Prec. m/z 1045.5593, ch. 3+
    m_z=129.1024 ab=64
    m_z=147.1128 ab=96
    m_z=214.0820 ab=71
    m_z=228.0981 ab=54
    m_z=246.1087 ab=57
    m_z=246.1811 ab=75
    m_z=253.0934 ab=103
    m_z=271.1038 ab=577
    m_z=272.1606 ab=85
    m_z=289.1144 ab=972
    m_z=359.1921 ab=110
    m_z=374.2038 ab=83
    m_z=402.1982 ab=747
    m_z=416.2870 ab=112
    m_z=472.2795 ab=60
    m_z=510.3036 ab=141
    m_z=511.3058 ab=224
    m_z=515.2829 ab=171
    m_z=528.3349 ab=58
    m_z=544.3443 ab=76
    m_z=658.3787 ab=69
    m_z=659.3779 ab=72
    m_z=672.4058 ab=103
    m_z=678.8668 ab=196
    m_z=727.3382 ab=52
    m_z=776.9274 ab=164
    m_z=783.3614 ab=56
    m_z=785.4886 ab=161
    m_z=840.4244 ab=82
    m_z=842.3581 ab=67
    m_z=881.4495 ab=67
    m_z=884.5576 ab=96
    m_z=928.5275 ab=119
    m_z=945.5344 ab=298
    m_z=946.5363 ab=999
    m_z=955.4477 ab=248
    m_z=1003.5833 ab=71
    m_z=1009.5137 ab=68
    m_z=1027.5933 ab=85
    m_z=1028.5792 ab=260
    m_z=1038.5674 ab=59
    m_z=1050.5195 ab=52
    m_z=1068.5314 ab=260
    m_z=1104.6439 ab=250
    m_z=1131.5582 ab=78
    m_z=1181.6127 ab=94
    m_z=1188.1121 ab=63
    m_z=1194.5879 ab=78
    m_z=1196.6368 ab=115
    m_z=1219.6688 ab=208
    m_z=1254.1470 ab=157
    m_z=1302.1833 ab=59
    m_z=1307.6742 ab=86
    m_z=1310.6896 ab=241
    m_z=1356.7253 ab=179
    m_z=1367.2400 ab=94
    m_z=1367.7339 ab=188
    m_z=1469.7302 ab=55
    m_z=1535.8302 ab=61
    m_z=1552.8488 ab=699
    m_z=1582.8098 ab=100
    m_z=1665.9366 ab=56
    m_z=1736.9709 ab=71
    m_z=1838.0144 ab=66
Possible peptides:
- (+43.01)-STGLILDSGATHTTAIPVHDGYVLQQGIVK (99%)
Chemical formula: C138H224N38O45; Precursor mass error: +4.9 ppm; Protein match: Actin-like protein 6A (ACTL6A, O96019); Location: 165-194; Species: Homo sapiens; Measured neutral mass: 3133.656 Da
Matched peaks: 147.1128 = y1 +K, 246.1811 = y2 +V, 416.2870 = y4 +GI, 544.3443 = y5 +Q, 672.4058 = y6 +Q, 785.4886 = y7 +L, 884.5576 = y8 +V, 1104.6439 = y10 +GY, 1219.6688 = y11 +D, 1356.7253 = y12 +H, 678.8668 = y12^2, 1552.8488 = y14 +PV, 776.9274 = y14^2, 1665.9366 = y15 +I, 1736.9709 = y16 +A, 1838.0144 = y17 +T, 1038.5674 = y19^2 +HT, 1196.6368 = y23^2, 1254.1470 = y24^2 +D, 1310.6896 = y25^2 +L, 1367.2400 = y26^2 +I, 289.1144 = b3 +(+43.01)-STG, 402.1982 = b4 +L, 515.2829 = b5 +I, 1469.7302 = b15, 1582.8098 = b16 +I, 129.1024 = y1-H2O, 1535.8302 = y14-NH3, 1188.1121 = y23-NH3^2, 1302.1833 = y25-NH3^2, 214.0820 = b2-H2O, 271.1038 = b3-H2O, 374.2038 = a4, 253.0934 = internal HD, 272.1606 = internal TGL, 1367.7339 = y26^2 M+1

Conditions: The sample originates from Homo sapiens. The sample: clinical group: histologically normal; time: adult; material: natural killer cells; extract: basic reversed-phase peptide fractionation; method: basic reversed-phase fractionation, LTQ Orbitrap Elite; fraction: 16. The proteins had been digested by trypsin. Fragmented using HCD.